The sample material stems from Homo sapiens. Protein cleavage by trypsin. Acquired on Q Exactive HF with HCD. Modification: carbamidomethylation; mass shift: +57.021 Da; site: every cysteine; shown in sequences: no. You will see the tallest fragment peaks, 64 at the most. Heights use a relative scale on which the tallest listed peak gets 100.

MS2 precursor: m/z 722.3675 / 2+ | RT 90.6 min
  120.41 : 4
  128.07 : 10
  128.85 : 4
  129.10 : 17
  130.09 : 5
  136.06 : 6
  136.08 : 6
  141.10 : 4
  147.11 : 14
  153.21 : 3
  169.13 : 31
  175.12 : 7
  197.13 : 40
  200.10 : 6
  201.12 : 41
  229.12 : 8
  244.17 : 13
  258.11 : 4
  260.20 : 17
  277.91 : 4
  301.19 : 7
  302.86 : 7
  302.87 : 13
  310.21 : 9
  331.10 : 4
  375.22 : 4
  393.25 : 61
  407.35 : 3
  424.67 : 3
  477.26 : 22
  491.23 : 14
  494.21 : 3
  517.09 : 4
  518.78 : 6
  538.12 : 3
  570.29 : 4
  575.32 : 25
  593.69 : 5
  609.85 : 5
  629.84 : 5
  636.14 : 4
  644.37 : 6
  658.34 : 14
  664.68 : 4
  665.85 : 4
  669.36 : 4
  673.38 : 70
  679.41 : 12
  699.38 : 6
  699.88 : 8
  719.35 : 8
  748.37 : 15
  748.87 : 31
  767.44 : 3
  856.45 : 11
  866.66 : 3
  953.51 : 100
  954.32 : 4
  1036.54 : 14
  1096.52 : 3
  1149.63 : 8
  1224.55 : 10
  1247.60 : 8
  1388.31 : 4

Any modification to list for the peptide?
Yes. Mods: phosphorylation on T4.

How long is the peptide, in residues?
12 amino acid residues.

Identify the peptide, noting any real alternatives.
1. PVLT[+79.9663]PPDQEVIR (high, 99%)

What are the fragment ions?
953.51 is y8; 673.38 is precursor-H3PO4^2; 393.25 is b4-H3PO4; 201.12 is internal EV-CO; 197.13 is b2; 169.13 is a2; 575.32 is y10-H3PO4^2; 477.26 is y8^2; 491.23 is b4; 1036.54 is y9-H3PO4; 856.45 is y7; 310.21 is b3; 1247.60 is y10; 229.12 is internal EV; 1149.63 is y10-H3PO4; 175.12 is y1; 644.37 is y5; 518.78 is y9-H3PO4^2; 258.11 is internal QE

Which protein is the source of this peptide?
Isoform Beta-II of Protein kinase C beta type (PRKCB, P05771-2), residues 638 to 649.

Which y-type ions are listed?
y1, y5, y7, y8 and y10.

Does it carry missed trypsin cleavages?
The peptide contains none.